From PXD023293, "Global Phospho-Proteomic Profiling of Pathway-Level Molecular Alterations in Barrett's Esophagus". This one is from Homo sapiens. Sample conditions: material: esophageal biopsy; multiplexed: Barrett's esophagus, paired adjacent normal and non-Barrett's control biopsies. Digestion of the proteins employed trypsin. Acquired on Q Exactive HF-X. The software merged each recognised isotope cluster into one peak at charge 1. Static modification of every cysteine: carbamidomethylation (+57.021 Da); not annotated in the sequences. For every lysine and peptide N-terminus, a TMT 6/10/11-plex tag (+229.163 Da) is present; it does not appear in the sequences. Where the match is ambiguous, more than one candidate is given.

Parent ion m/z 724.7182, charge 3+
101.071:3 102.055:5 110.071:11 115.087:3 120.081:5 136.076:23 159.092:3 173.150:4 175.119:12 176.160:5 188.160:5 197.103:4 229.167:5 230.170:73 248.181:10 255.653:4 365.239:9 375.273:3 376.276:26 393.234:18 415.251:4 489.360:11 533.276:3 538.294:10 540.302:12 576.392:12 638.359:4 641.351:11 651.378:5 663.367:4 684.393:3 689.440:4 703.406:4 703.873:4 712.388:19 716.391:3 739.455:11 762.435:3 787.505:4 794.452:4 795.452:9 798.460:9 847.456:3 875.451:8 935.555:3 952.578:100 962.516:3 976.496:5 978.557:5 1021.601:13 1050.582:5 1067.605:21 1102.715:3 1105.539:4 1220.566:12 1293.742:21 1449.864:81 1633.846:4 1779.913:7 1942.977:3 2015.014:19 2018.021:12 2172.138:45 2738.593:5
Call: YFTAYTEN[+0.9840]GRYSLK
Match confidence: 0.99
PTMs: deamidation on N8
Molecular formula: C95[13C]8H152N20[15N]2O29
Calculated mass: 2171.1305 Da
Error: +1.1 ppm
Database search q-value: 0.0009
From protein: Calcium-activated chloride channel regulator 4 (CLCA4, Q14CN2)
Neutral mass: 2171.133 Da
Peak assignments: 376.276 y1; 489.360 y2; 576.392 y3; 739.455 y4; 952.578 y6; 1067.605 y7; 1779.913 y13; 393.234 b1; 540.302 b2; 641.351 b3; 712.388 b4; 875.451 b5; 976.496 b6; 1105.539 b7; 1220.566 b8; 935.555 y6-NH3; 1050.582 y7-NH3; 365.239 a1; 684.393 a4; 847.456 a5; 2172.138 p; 102.055 E immonium; 120.081 F immonium; 136.076 Y immonium; 230.170 cleaved tag